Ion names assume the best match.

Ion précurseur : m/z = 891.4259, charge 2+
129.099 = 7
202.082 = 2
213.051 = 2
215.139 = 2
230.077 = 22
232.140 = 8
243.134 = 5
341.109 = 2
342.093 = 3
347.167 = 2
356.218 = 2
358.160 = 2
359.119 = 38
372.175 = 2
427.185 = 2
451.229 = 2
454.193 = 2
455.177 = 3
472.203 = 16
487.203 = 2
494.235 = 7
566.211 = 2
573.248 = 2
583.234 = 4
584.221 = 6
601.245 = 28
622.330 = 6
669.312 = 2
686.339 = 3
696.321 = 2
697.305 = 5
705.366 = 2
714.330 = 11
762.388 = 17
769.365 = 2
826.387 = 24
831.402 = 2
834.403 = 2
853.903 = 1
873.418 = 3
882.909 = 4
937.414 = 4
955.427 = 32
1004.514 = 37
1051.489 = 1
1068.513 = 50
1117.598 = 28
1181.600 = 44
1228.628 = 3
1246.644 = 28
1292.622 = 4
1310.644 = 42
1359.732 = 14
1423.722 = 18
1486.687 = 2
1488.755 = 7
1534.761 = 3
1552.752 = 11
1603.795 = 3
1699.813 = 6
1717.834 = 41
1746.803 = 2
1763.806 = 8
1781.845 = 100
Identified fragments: 202.082 (a(2)), 213.051 (b(2)-NH3), 215.139 (internal-EL-CO), 230.077 (b(2)), 232.140 (y(2)), 243.134 (internal-EL), 341.109 (b(3)-H2O), 342.093 (b(3)-NH3), 347.167 (y(3)), 356.218 (internal-LEI), 358.160 (internal-DEL), 359.119 (b(3)), 372.175 (internal-ELE), 454.193 (b(4)-H2O), 455.177 (b(4)-NH3), 472.203 (b(4)), 487.203 (internal-DELE), 494.235 (y(4)), 573.248 (a(5)), 583.234 (b(5)-H2O), 584.221 (b(5)-NH3), 601.245 (b(5)), 622.330 (y(5)), 686.339 (a(6)), 696.321 (b(6)-H2O), 697.305 (b(6)-NH3), 705.366 (y(6)-CH4SO), 714.330 (b(6)), 762.388 (y(7)-CH4SO), 769.365 (y(6)), 826.387 (y(7)), 834.403 (y(14)^2), 853.903 (b(14)^2), 882.909 (parent-NH3^2), 937.414 (y(8)-H2O), 955.427 (y(8)), 1004.514 (y(9)-CH4SO), 1051.489 (y(9)-NH3), 1068.513 (y(9)), 1117.598 (y(10)-CH4SO), 1181.600 (y(10)), 1246.644 (y(11)-CH4SO), 1292.622 (y(11)-H2O), 1310.644 (y(11)), 1359.732 (y(12)-CH4SO), 1423.722 (y(12)), 1534.761 (y(13)-H2O), 1552.752 (y(13)), 1603.795 (y(14)-CH4SO), 1781.845 (parent)
Matches:
1) NDELEIIEGM(ox)KFDRG	99%
Modified residues: oxidation on M10
Calculated mass: 1780.8302 Da
Mass error: +4.0 ppm
Share of listed intensity explained: 88%
Backbone bonds with an ion: 14 of 14
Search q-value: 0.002
Species: Homo sapiens
Measured neutral mass: 1780.837 Da
Residues the ladder does not order: none

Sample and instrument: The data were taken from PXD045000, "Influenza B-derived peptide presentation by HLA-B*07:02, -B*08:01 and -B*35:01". Sample source (organism): Homo sapiens. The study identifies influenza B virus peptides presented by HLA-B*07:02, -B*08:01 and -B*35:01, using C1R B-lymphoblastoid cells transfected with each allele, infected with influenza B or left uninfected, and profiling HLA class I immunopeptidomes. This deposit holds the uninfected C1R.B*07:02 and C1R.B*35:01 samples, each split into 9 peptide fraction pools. Sample conditions: strain: C1R.B*35:01; material: B-lymphoblastoid cells; genotype: transfected with HLA-B*35:01; treatment: uninfected; extract: HLA class I peptides immunopurified with W6/32 antibody; fraction: pool 8. There was no protease digestion in this experiment. The mass spectrometer used for acquisition was Q Exactive.